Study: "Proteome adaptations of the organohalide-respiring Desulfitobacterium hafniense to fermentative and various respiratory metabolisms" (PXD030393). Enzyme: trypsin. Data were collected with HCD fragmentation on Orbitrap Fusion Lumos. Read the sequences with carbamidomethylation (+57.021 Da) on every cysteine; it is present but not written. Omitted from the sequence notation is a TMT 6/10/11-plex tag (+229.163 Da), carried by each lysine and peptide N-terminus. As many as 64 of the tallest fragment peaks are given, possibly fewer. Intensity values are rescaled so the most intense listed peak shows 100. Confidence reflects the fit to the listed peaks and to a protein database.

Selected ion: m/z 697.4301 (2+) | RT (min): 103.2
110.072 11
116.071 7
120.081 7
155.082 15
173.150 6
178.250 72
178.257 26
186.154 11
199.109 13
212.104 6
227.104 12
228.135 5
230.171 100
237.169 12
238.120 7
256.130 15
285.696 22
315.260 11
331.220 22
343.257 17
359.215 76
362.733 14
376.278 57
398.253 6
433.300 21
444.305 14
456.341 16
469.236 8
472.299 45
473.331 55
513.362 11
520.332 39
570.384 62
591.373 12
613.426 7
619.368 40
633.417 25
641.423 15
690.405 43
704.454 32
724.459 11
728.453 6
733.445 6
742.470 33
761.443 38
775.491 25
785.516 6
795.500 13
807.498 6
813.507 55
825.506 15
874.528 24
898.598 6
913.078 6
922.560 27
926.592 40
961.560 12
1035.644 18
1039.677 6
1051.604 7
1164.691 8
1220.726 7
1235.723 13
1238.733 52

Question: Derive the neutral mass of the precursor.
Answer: 1392.846 Da, i.e. (m/z − 1.00728) × 2.

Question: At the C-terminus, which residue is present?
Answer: K, lysine.

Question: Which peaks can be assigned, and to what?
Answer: 376.278 [y1] | 433.300 [y2] | 520.332 [y3] | 633.417 [y4] | 704.454 [y5] | 775.491 [y6] | 922.560 [y7] | 1035.644 [y8] | 359.215 [b1] | 472.299 [b2] | 619.368 [b3] | 690.405 [b4] | 761.443 [b5] | 874.528 [b6] | 961.560 [b7] | 331.220 [a1] | 444.305 [a2] | 591.373 [a3] | 733.445 [a5] | 120.081 [imm F] | 230.171 [tag ion]

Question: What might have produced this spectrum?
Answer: ELFAALSGK
Est. probability: 99%